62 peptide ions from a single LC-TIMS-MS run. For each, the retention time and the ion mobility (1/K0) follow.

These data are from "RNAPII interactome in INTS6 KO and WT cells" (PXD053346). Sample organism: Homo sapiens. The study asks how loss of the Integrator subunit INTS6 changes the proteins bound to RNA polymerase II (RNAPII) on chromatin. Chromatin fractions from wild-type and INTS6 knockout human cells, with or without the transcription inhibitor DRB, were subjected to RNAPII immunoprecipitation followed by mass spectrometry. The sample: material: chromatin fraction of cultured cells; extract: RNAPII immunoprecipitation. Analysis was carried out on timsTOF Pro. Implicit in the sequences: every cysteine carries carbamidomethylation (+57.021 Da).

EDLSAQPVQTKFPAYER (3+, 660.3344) RT 21.3 min; 1/K0 = 0.846
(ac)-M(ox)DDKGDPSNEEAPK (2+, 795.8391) RT 8.0 min; 1/K0 = 0.955
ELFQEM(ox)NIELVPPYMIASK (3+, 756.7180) RT 41.3 min; 1/K0 = 0.987
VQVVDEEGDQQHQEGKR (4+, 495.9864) RT 7.9 min; 1/K0 = 0.780
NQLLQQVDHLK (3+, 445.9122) RT 21.6 min; 1/K0 = 0.736
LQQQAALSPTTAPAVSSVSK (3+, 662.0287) RT 20.6 min; 1/K0 = 0.971
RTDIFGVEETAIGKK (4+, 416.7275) RT 22.2 min; 1/K0 = 0.718
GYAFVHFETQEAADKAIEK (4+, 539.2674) RT 23.8 min; 1/K0 = 0.851
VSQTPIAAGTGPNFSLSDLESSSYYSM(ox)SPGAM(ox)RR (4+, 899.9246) RT 32.1 min; 1/K0 = 1.025
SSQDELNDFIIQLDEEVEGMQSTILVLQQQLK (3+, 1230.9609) RT 43.1 min; 1/K0 = 1.283
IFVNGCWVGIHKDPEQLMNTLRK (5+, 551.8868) RT 29.9 min; 1/K0 = 0.828
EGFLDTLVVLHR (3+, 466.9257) RT 36.6 min; 1/K0 = 0.766
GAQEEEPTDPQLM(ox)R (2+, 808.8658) RT 13.7 min; 1/K0 = 0.989
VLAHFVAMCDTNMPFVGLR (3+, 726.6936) RT 35.9 min; 1/K0 = 0.888
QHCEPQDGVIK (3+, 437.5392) RT 9.1 min; 1/K0 = 0.685
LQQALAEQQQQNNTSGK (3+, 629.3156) RT 10.6 min; 1/K0 = 0.803
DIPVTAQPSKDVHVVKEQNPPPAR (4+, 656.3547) RT 15.1 min; 1/K0 = 0.971
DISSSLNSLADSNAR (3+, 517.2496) RT 27.0 min; 1/K0 = 0.817
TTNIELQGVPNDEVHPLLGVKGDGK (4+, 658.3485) RT 26.0 min; 1/K0 = 0.862
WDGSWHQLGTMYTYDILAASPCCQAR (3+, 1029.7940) RT 38.9 min; 1/K0 = 1.038
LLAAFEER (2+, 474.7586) RT 22.6 min; 1/K0 = 0.806
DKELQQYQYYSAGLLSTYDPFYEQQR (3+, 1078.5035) RT 40.9 min; 1/K0 = 1.050
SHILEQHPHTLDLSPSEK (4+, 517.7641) RT 15.8 min; 1/K0 = 0.858
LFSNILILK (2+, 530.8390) RT 36.7 min; 1/K0 = 0.849
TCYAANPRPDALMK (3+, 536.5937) RT 16.9 min; 1/K0 = 0.847
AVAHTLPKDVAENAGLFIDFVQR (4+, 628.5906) RT 36.3 min; 1/K0 = 0.939
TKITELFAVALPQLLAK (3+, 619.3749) RT 42.7 min; 1/K0 = 0.834
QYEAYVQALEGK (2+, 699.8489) RT 26.7 min; 1/K0 = 0.960
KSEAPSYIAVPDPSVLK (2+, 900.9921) RT 27.3 min; 1/K0 = 1.084
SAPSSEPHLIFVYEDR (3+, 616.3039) RT 27.8 min; 1/K0 = 0.804
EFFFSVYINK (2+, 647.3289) RT 38.6 min; 1/K0 = 0.941
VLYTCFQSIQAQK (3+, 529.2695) RT 25.3 min; 1/K0 = 0.796
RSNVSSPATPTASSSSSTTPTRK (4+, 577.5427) RT 7.7 min; 1/K0 = 0.883
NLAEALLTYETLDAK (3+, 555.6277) RT 40.5 min; 1/K0 = 0.851
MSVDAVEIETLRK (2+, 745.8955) RT 24.3 min; 1/K0 = 1.011
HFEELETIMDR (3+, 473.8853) RT 27.2 min; 1/K0 = 0.774
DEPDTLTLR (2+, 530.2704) RT 19.7 min; 1/K0 = 0.823
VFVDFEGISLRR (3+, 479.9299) RT 31.2 min; 1/K0 = 0.795
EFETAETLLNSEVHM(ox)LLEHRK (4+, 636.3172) RT 39.7 min; 1/K0 = 0.880
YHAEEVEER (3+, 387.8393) RT 7.6 min; 1/K0 = 0.699
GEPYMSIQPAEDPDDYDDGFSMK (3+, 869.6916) RT 31.8 min; 1/K0 = 0.952
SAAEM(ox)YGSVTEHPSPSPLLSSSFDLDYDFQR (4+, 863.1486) RT 36.1 min; 1/K0 = 1.096
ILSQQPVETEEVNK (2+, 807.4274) RT 15.8 min; 1/K0 = 1.016
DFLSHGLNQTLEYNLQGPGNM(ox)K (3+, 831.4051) RT 31.9 min; 1/K0 = 0.945
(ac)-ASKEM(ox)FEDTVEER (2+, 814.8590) RT 18.2 min; 1/K0 = 1.042
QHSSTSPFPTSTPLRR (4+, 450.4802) RT 15.6 min; 1/K0 = 0.772
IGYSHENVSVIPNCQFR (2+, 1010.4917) RT 23.3 min; 1/K0 = 1.112
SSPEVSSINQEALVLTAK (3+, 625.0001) RT 29.6 min; 1/K0 = 0.855
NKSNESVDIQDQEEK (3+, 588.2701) RT 9.5 min; 1/K0 = 0.786
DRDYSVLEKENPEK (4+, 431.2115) RT 14.4 min; 1/K0 = 0.756
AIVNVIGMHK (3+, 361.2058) RT 20.3 min; 1/K0 = 0.705
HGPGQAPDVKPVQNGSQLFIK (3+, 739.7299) RT 20.2 min; 1/K0 = 0.983
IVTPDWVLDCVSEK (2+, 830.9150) RT 36.7 min; 1/K0 = 1.054
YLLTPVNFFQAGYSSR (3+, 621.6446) RT 41.8 min; 1/K0 = 0.874
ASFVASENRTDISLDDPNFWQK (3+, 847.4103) RT 31.2 min; 1/K0 = 0.943
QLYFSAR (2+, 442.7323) RT 19.1 min; 1/K0 = 0.805
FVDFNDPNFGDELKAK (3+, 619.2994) RT 29.0 min; 1/K0 = 0.829
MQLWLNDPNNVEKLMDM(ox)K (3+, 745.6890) RT 32.3 min; 1/K0 = 0.900
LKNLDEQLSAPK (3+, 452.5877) RT 15.8 min; 1/K0 = 0.786
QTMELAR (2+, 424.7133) RT 12.3 min; 1/K0 = 0.772
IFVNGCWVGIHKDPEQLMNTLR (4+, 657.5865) RT 32.2 min; 1/K0 = 0.921
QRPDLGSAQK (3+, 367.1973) RT 6.7 min; 1/K0 = 0.698